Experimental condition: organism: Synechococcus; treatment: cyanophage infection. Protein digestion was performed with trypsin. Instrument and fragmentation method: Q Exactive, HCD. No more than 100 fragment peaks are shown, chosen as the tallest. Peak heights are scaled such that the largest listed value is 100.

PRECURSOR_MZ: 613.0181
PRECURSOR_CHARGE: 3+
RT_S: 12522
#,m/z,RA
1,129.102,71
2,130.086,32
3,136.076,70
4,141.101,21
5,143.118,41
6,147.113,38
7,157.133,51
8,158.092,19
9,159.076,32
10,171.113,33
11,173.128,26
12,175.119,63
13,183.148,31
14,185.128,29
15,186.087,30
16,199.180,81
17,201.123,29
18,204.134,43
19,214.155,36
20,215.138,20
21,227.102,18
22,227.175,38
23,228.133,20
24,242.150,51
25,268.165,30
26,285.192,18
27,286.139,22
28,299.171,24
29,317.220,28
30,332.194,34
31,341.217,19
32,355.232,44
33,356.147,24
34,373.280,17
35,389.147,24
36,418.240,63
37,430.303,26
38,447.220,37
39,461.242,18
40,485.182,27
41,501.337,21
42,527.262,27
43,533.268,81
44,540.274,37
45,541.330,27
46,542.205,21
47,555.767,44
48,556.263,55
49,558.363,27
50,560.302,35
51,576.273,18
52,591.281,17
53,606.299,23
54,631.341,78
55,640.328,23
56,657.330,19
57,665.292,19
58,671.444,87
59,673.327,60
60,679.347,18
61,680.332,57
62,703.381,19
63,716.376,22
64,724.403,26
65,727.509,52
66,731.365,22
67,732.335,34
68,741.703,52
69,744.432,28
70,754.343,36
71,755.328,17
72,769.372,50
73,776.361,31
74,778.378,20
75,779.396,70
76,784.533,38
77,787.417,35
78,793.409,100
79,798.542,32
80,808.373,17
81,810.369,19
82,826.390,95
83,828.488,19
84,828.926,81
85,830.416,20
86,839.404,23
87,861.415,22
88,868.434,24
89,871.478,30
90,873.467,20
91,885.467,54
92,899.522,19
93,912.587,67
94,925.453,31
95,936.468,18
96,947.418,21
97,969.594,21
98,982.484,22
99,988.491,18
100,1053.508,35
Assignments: 147.113 y1 +K, 373.280 y3 +LI, 501.337 y4 +Q, 727.509 y6 +LI, 798.542 y7 +A, 912.587 y8 +N, 285.192 b2 +(+57.02)-KV, 640.328 b5 +PEE, 769.372 b6 +E, 826.390 b7 +G, 925.453 b8 +V, 555.767 b10^2 +NA, 129.102 y1-H2O, 130.086 y1-NH3, 268.165 b2-NH3, 808.373 b7-H2O, 556.263 b10^2 iso1
Peptide: (+57.02)-KVPEEEGVNALIQLIK
Reliability: 35%
Next best: K(+57.02)VPEEEGVNALIQLIK, 20%
These differ only in where the modification sits.